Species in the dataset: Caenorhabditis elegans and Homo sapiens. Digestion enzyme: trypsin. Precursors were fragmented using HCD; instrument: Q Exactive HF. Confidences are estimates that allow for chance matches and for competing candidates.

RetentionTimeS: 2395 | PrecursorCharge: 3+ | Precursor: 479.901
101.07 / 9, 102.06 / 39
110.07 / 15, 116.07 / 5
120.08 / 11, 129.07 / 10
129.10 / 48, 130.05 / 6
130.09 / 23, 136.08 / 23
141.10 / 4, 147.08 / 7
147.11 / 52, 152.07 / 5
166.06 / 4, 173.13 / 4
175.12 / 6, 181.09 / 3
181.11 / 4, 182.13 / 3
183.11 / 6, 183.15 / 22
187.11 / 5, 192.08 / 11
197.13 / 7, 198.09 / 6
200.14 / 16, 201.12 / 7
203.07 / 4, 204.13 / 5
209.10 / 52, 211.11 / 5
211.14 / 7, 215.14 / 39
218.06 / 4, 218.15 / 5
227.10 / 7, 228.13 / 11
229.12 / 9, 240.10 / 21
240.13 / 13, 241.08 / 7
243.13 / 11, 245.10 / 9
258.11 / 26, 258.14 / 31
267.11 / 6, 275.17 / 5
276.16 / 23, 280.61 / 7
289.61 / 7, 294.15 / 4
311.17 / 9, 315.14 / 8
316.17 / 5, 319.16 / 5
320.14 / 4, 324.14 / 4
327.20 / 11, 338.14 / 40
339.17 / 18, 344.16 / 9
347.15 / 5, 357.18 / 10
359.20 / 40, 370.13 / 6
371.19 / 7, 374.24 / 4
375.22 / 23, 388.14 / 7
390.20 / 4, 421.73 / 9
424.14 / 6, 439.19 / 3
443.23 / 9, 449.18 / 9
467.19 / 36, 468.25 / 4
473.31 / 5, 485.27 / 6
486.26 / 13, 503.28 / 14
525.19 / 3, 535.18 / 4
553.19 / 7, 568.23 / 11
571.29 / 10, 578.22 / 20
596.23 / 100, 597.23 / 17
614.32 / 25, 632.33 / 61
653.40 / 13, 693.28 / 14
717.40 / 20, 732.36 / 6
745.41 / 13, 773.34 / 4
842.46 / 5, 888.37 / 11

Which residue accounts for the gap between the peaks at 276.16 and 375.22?
Observed difference: 99.06. Matching residue: valine (V). Residue mass: 99.07.

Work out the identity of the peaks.
immonium Q = 101.07; immonium E = 102.06; immonium H = 110.07; y1-18 = 129.10; y1-17 = 130.09; y1 = 147.11; a2 = 181.11; int(PI-28) = 183.15; int(QV-28) = 200.14; int(VE-28) = 201.12; b2 = 209.10; int(VE-18) = 211.11; int(PI) = 211.14; int(IE-28) = 215.14; int(EP) = 227.10; int(QV) = 228.13; int(VE) = 229.12; int(EQ-18) = 240.10; int(IE) = 243.13; int(EQ) = 258.11; y2-18 = 258.14; int(HE) = 267.11; y2 = 276.16; b5-18^2 = 289.61; b3-18 = 320.14; b3 = 338.14; int(EQV-18) = 339.17; b6^2 = 347.15; int(EQV) = 357.18; int(EEE-18) = 370.13; int(IEQ) = 371.19; y3 = 375.22; int(EEE) = 388.14; y7^2 = 421.73; a4 = 439.19; b4-18 = 449.18; b4 = 467.19; y4-18 = 485.27; y8^2 = 486.26; y4 = 503.28; int(HEEE) = 525.19; a5 = 568.23; b5-18 = 578.22; b5 = 596.23; y5-18 = 614.32; y5 = 632.33; b6 = 693.28; y6 = 745.41; y7 = 842.46

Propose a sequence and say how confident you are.
AHEEEPIEQVEK
Match confidence: secure

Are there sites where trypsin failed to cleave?
No, none.

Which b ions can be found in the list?
b2, b3, b4, b5 and b6.

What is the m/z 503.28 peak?
For m/z 503.28, the assignment is y4: the last 4 residues (QVEK), charge 1+.

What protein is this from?
26S rRNA (cytosine-C(5))-methyltransferase nsun-1 (nsun-1, Q9TYV5, Caenorhabditis elegans), residues 54 to 65.